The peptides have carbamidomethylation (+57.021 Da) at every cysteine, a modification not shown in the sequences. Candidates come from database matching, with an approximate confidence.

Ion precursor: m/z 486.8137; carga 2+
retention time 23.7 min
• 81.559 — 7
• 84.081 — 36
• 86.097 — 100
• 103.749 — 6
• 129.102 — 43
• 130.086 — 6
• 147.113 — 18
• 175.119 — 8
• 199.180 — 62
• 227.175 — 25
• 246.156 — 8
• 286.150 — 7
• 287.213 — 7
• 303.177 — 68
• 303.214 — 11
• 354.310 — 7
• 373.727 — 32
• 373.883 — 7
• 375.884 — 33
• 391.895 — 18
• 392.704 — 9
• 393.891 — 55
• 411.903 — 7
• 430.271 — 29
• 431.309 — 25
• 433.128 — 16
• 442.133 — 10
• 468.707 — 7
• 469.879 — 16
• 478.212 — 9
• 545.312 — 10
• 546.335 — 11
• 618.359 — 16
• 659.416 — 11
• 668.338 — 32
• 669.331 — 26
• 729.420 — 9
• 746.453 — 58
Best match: LLSLDKRK
Confidence in the match: almost certain
Close rivals: n/a
Formula: C43H81N13O12 | Mass error: +0.1 ppm | Bonds covered: 7 of 7 | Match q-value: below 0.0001 | From protein: Pseudouridine synthase (BATR1942_09460, A0ABN3ZA07) | Position in protein: 166-173 | Organism: Bacillus atrophaeus | Residues the ladder does not order: none
Fragment ions:
  147.113 y1+
  303.214 y2+
  431.309 y3+
  546.335 y4+
  659.416 y5+
  746.453 y6+
  373.727 y6++
  430.271 y7++
  227.175 b2+
  129.102 y1-H2O+
  130.086 y1-NH3+
  729.420 y6-NH3+
  199.180 a2+
  84.081 imm(K-NH3)
  86.097 imm(L/I)

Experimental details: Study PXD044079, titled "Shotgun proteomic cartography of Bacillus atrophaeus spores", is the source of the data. The sample analysed here came from Bacillus atrophaeus ATCC 9372. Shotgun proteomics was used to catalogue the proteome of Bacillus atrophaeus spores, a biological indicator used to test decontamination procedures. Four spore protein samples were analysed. enzyme=trypsin. Source instrument: Q Exactive HF.